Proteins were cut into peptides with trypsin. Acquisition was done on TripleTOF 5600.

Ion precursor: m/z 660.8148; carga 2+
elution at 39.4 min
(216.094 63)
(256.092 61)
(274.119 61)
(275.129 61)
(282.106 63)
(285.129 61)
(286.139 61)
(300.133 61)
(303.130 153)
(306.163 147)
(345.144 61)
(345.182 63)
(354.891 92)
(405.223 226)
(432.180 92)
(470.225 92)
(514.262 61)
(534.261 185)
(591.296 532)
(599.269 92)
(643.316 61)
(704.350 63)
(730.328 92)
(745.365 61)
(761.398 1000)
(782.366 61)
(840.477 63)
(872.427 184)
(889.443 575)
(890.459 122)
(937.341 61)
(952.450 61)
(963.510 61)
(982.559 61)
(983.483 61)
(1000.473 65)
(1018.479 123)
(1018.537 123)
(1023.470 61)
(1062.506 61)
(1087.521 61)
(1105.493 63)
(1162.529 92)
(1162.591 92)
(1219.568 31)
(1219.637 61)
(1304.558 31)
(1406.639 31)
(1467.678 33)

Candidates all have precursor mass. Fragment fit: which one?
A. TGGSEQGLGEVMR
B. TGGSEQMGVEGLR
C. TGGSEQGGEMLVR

A, namely TGGSEQGLGEVMR.

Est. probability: 0.99
Fragment ions: b3 (216.094), a4 (275.129), int(GEV) (286.139), b4 (303.130), y2 (306.163), y3 (405.223), b5 (432.180), y4 (534.261), y5 (591.296), b8 (730.328), y7 (761.398), y8-NH3 (872.427), y8 (889.443), y9-H2O (1000.473), y9 (1018.479), y10-H2O (1087.521), y11 (1162.529), y12 (1219.568)